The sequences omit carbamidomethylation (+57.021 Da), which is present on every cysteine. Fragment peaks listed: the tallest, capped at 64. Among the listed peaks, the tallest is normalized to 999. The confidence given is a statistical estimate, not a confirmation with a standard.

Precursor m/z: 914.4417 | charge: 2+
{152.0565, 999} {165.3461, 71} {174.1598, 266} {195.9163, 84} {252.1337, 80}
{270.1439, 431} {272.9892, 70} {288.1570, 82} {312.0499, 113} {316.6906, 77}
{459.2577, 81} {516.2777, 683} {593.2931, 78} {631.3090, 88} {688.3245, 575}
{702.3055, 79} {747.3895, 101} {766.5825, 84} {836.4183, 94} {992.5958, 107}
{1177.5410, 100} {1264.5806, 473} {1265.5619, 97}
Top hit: VSTLYSFENVGN(+0.98)GPQSK
Posterior probability: 90%
Elemental formula: C80H122N20O29; Monoisotopic mass: 1826.8687 Da; Explained intensity: 51%; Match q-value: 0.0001; Protein match: Dolichyl-diphosphooligosaccharide--protein glycosyltransferase subunit 1 (ribo-1, Q9GZH4); Position in protein: 37-53; Taxon: Caenorhabditis elegans; Observed mass: 1826.869 Da
Ions assigned: 459.2577 is y_4; 516.2777 is y_5; 631.3090 is y_6; 688.3245 is y_7; 1177.5410 is y_11; 1264.5806 is y_12; 288.1570 is b_3; 270.1439 is b_3-H2O

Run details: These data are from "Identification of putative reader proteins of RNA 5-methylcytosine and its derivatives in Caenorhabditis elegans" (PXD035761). Sample organism: Caenorhabditis elegans. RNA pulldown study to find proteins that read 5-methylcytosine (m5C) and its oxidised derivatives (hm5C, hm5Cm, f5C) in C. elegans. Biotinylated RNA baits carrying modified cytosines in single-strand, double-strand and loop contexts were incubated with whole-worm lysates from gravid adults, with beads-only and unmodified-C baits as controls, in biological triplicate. Experimental condition: material: whole worm lysate, RNA bait pulldown; time: gravid adult; medium: NGM plates with E. coli HB101. Digestion was done with trypsin. Spectra were acquired on Q Exactive. Where isotope peaks gave a fragment's charge, it was converted to its singly charged m/z.